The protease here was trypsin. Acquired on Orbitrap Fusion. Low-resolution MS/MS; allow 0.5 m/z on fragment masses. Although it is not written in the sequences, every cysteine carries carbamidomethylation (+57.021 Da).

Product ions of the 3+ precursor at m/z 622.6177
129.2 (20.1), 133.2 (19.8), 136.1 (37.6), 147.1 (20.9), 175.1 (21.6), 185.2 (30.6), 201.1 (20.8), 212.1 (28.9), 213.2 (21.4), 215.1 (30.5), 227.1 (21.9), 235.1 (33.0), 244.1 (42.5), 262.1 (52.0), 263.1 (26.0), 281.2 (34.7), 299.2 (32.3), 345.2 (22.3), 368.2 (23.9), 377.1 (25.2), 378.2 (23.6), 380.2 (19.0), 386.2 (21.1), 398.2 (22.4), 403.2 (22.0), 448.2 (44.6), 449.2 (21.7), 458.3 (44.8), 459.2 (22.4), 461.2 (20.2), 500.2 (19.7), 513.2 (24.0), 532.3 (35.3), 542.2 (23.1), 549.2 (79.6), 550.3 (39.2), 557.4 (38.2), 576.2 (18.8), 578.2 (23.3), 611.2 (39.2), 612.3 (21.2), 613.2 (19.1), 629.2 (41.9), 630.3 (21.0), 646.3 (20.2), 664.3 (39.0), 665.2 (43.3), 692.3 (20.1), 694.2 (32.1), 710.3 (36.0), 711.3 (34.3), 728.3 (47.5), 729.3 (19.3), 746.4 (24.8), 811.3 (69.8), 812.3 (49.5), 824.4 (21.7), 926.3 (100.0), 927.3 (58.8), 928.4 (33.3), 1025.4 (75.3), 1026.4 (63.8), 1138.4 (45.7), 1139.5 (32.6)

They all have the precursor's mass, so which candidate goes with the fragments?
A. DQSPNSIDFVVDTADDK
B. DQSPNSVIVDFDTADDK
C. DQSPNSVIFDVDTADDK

B, which is DQSPNSVIVDFDTADDK. For the b and y ions, the match counts are 10 for A, 16 for B and 14 for C.

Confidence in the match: 99%
Explained peaks: y1 at 147.1, b2-NH3 at 227.1, b2 at 244.1, y2 at 262.1, y3 at 377.1, y4 at 448.2, y9^2 at 513.2, b5 at 542.2, y5 at 549.2, y5 13C at 550.3, b6-H2O at 611.2, b6 at 629.2, b6 13C at 630.3, y6-H2O at 646.3, y6 at 664.3, b13^2 or b7-H2O at 710.3, b7 at 728.3, b7 13C at 729.3, y7 at 811.3, b8-NH3 at 824.4, y8 at 926.3, y8 13C at 927.3, y9 at 1025.4, y10 at 1138.4, y10 13C at 1139.5